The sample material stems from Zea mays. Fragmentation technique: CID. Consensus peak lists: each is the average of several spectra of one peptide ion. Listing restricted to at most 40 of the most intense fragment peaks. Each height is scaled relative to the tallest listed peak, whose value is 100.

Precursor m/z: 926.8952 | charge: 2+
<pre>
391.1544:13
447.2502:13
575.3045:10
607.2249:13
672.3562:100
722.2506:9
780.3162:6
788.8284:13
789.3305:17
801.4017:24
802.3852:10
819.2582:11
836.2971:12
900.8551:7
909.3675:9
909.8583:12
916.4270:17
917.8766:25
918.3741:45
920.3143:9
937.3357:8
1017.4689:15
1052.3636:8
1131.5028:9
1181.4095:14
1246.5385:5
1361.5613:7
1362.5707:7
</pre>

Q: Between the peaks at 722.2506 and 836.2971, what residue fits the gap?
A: The residue mass of asparagine (N) is 114.0429, which matches the gap of 114.0465.

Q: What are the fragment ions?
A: 672.36 = y7 | 918.37 = prec-NH3++ | 917.88 = prec-H2O++ | 801.40 = y8 | 916.43 = y9 | 789.33 = y15++ isotope | 1017.47 = y10 | 1181.41 = b10 | 447.25 = y4 | 788.83 = y15++ | 391.15 = b3 | 607.22 = b5 | 836.30 = b7 | 819.26 = b7-NH3 | 575.30 = y6 | 920.31 = b8-NH3 | 722.25 = b6 | 1131.50 = y11 | 1052.36 = b9 | 937.34 = b8 | 1362.57 = y13 isotope | 1361.56 = y13 | 780.32 = y15-NH3++ | 1246.54 = y12

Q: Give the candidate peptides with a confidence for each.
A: FENTDDNTDEPGANVSK
P(correct): 0.99

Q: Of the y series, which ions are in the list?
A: y4, y6, y7, y8, y9, y10, y11, y12, y13 and y15.